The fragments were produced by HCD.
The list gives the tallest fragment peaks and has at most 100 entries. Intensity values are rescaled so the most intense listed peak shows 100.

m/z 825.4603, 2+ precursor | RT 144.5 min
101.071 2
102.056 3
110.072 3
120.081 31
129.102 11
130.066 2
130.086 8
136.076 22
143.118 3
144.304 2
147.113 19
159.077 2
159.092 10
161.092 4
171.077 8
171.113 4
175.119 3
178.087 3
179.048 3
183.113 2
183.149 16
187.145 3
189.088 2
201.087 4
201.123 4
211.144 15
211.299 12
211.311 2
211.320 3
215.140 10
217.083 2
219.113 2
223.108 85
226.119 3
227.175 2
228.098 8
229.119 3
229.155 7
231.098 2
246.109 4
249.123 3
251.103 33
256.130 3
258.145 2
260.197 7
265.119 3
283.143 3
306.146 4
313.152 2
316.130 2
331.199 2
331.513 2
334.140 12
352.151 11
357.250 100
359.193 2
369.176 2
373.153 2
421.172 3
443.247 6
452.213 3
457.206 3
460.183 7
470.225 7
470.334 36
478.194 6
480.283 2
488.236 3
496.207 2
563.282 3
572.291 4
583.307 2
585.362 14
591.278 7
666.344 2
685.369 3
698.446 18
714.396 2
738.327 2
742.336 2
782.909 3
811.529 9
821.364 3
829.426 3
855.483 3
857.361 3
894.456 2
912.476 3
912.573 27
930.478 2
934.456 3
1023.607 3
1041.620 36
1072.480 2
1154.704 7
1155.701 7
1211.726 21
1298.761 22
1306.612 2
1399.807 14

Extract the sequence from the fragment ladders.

The uncharged mass of the precursor at m/z 825.4603 (2+) is 1648.906 Da.

Reading the y ions from the C-terminus, with water plus a proton (19.018) as the start:
y1 147.113: +128.095 = K
y2 260.197: +113.084 = L/I
y3 357.250: +97.053 = P
y4 470.334: +113.084 = L/I
y5 585.362: +115.028 = a mass that would fit D
y6 698.446: +113.084 = L/I
y7 811.529: +113.083 = L/I
y8 912.573: +101.044 = T
y9 1041.620: +129.047 = E
y10 1154.704: +113.084 = L/I
y11 1211.726: +57.022 = G
y12 1298.761: +87.035 = S
y13 1399.807: +101.046 = T
Gap from the last y ion to MH+: 250.11 = perhaps S + Y (order unknown)

Reading the b ions from the N-terminus, with a proton (1.007) as the start:
b2 251.103: +250.096 = perhaps S + Y (order unknown)
b3 352.151: +101.048 = T
b5 496.207: +144.056 = perhaps G + S (order unknown)
b7 738.327: +242.120 = perhaps E + L/I, or K + N, or N + Q (order unknown)

These steps get as far as [gap 250.096]TSGLETLL[gap 115.028]LPLK, leaving the gaps open. L is written for L/I.

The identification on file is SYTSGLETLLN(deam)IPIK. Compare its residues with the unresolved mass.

250.096 = SY (calculated 250.095)
115.028 = N(deam) (calculated 115.027)
Calculated mass 1648.892 Da; observed 1648.906 Da.

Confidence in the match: highly likely, 90%
Assignments:
102.056 → Imm-E
129.102 → y(1)-H2O
130.086 → y(1)-NH3
136.076 → Imm-Y
143.118 → internal GL-CO
147.113 → y(1)
161.092 → internal TS-CO
171.077 → internal TS-H2O
171.113 → internal GL
183.149 → internal IP-CO
187.145 → internal TL-CO
189.088 → internal TS
201.123 → internal LN(deam)-CO
211.144 → internal IP
215.140 → internal TL
223.108 → a(2)
227.175 → internal LL
228.098 → internal TSG-H2O
229.119 → internal LN(deam)
231.098 → internal ET
246.109 → internal TSG
251.103 → b(2)
258.145 → internal SGL
260.197 → y(2)
265.119 → internal YT
334.140 → b(3)-H2O
352.151 → b(3)
357.250 → y(3)
359.193 → internal TSGL
421.172 → b(4)-H2O
443.247 → internal TLLN(deam)
470.334 → y(4)
478.194 → b(5)-H2O
496.207 → b(5)
585.362 → y(5)
591.278 → b(6)-H2O
698.446 → y(6)
738.327 → b(7)
811.529 → y(7)
821.364 → b(8)-H2O
912.573 → y(8)
934.456 → b(9)-H2O
1023.607 → y(9)-H2O
1041.620 → y(9)
1154.704 → y(10)
1155.701 → y(10) iso1
1211.726 → y(11)
1298.761 → y(12)
1399.807 → y(13)